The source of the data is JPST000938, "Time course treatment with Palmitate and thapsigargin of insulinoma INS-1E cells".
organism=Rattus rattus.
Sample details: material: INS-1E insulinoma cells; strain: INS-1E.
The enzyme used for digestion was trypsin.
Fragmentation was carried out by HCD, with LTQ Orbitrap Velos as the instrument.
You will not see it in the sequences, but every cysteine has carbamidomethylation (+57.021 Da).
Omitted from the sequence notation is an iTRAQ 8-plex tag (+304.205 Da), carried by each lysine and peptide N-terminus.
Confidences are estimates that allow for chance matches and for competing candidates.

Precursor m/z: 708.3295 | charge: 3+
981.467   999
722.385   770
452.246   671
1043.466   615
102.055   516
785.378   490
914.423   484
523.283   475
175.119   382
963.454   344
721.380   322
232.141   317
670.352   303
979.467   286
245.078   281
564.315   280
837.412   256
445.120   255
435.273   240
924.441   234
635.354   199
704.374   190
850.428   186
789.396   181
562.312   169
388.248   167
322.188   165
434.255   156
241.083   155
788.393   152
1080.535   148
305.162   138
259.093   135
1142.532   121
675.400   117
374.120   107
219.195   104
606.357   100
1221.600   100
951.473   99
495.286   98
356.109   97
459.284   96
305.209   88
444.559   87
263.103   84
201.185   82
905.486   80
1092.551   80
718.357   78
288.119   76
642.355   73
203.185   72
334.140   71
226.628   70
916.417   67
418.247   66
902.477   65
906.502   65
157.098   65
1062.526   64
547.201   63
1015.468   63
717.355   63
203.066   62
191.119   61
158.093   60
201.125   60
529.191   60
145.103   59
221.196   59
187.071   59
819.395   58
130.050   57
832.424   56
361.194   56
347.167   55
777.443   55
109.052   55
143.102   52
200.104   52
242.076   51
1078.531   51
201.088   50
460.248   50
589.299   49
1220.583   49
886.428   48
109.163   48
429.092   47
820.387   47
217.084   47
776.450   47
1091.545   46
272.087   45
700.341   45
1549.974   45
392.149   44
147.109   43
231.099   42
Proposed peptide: M(+15.99)AFDEEVGSDSAELFR (probable, 90%)
PTMs: oxidation on M1
Chemical formula: C84[13C]7H139N22[15N]O33S
Mass error: -7.8 ppm
Explained intensity: 73%
Cleavages seen: 15 of 15
Measured neutral mass: 2121.967 Da
Residues the ladder does not order: none
Assignments:
imm(E)	102.055
int(VG)	157.098
y1-NH3	158.093
y1	175.119
int(AE)	201.088
int(SD)	203.066
int(DE-CO)	217.084
int(EE-CO)	231.099
int(EE-H2O)	241.083
int(DE)	245.078
int(EE)	259.093
int(FD)	263.103
int(SAE)	288.119
y2-NH3	305.162
whole tag	305.209
y2	322.188
int(AFD)	334.140
int(DEE-H2O)	356.109
int(DEE)	374.120
int(FDE)	392.149
y3-NH3	418.247
y3	435.273
b1	452.246
b2-CH4SO	459.284
a2	495.286
b2	523.283
y4	564.315
b3-CH4SO	606.357
y5	635.354
a3	642.355
b3	670.352
y6-H2O	704.374
b4-CH4SO	721.380
y6	722.385
b4	785.378
y7-H2O	819.395
y7-NH3	820.387
y7	837.412
b5-CH4SO	850.428
a5	886.428
b5	914.423
y8	924.441
y9-H2O	963.454
b6-CH4SO	979.467
y9	981.467
a6	1015.468
b6	1043.466
y10-H2O	1062.526
b7-CH4SO	1078.531
y10	1080.535
b7	1142.532